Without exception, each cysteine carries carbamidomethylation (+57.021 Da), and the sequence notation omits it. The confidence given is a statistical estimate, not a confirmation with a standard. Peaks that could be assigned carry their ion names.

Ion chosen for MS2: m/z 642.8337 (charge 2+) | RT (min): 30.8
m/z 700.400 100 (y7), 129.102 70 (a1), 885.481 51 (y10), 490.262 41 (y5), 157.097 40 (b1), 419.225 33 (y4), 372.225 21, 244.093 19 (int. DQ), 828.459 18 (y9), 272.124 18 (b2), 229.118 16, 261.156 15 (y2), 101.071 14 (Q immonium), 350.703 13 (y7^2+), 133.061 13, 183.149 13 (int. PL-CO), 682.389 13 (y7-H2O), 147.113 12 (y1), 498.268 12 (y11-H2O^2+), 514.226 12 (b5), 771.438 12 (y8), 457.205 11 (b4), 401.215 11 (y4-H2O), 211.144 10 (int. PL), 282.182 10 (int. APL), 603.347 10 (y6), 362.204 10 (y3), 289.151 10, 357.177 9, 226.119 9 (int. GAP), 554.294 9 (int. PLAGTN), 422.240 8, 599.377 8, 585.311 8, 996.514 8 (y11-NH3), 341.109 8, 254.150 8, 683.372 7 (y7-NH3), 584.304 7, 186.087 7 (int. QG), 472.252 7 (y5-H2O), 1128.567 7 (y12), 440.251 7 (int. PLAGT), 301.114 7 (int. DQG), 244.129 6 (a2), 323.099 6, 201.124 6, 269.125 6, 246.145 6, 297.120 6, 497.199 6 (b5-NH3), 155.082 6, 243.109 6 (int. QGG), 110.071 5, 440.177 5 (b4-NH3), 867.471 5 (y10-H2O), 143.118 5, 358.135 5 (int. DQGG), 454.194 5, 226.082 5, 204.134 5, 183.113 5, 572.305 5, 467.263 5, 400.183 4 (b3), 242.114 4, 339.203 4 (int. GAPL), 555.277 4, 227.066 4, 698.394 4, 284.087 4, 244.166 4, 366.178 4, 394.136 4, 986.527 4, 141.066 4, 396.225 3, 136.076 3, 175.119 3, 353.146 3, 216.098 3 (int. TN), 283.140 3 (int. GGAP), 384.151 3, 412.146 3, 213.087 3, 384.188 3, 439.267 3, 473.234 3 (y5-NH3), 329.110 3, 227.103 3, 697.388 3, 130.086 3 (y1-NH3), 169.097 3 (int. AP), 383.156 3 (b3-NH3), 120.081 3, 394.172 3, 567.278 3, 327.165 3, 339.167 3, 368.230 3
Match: [Carbamyl]-LDQGGAPLAGTNK
Confidence in the match: high
Runners-up: -
Molecular formula: C53H89N17O20
Intensity explained: 71%
Organism: Homo sapiens
Residues whose order the peaks leave open: none

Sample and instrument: Origin (species): Homo sapiens. Recorded for this sample: clinical group: histologically normal; time: adult; material: kidney; extract: basic reversed-phase peptide fractionation; method: basic reversed-phase fractionation, LTQ Orbitrap Velos; fraction: 14. Digestion of the proteins employed trypsin. Fragmentation = HCD.